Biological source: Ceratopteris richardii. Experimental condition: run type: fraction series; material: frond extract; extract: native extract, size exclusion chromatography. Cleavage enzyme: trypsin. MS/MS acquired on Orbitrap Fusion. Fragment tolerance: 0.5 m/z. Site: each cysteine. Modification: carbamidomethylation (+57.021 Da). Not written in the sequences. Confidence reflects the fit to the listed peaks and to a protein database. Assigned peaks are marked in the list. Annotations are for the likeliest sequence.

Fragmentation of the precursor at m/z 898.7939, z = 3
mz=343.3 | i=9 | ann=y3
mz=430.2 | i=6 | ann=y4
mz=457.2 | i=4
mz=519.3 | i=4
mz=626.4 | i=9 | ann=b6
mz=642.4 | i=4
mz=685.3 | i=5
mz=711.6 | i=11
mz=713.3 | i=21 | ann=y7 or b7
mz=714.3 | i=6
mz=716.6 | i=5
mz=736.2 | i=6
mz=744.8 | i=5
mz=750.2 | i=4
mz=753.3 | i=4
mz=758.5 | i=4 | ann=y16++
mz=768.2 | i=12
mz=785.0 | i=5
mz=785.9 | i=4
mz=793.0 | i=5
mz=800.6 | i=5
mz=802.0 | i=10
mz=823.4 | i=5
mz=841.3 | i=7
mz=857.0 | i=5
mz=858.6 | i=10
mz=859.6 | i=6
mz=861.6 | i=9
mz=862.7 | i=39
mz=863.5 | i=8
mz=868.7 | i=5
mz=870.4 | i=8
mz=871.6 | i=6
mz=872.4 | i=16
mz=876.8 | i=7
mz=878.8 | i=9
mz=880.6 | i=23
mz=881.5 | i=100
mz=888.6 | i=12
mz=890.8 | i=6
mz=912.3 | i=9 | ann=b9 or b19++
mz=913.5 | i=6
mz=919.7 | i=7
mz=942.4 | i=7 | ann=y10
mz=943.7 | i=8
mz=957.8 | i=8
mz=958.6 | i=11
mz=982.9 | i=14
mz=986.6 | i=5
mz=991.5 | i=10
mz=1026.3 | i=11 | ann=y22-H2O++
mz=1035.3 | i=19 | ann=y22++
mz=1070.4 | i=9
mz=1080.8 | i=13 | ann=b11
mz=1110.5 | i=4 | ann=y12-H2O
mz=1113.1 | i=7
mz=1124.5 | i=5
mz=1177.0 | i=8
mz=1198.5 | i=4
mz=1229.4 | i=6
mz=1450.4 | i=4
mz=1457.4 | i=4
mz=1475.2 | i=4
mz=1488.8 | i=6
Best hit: TEQPAVSAQPAVSAQTSVASAPSVSAPR
Posterior probability: 0.90
Alternative assignments: none
Modified residues: none; Calculated monoisotopic mass: 2693.3620 Da; Precursor error: -0.8 ppm; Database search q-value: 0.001; Species: Ceratopteris richardii; Order not fixed by the main ion series: T1-V6, S7-A11, S13-V18, A19-V24, A26-R28